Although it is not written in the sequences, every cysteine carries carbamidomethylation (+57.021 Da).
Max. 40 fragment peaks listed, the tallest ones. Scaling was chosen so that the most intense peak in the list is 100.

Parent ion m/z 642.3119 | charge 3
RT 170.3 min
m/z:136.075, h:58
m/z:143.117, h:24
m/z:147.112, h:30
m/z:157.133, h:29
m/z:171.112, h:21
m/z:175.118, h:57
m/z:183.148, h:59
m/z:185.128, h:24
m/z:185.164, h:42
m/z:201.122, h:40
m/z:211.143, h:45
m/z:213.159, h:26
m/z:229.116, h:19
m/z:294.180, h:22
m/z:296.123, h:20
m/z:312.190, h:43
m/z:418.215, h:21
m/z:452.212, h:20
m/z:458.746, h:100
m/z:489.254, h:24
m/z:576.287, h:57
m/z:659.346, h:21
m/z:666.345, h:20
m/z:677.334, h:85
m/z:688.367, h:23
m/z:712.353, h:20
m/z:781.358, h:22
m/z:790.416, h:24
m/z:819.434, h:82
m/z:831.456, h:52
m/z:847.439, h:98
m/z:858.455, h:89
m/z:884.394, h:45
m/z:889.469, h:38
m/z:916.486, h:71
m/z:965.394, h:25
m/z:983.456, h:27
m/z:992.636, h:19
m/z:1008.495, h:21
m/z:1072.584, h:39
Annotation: 175.118 is y1, 418.215 is y3, 489.254 is y4, 576.287 is y5, 677.334 is y6, 790.416 is y7, 847.439 is y8, 965.394 is b8
Best hit: FCKEEAEALGLTSAGWR (0.99)
Modified residues: only the fixed ones
Precursor error: -0.5 ppm
Share of listed intensity explained: 24%
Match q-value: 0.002
Order not shown by the fragments: F1-A8, G15-W16

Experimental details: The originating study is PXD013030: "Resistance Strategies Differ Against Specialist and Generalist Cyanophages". Conditions of this sample: organism: Synechococcus; treatment: cyanophage infection. Peptides were produced with trypsin as the protease. Fragmentation: HCD; instrument: Q Exactive.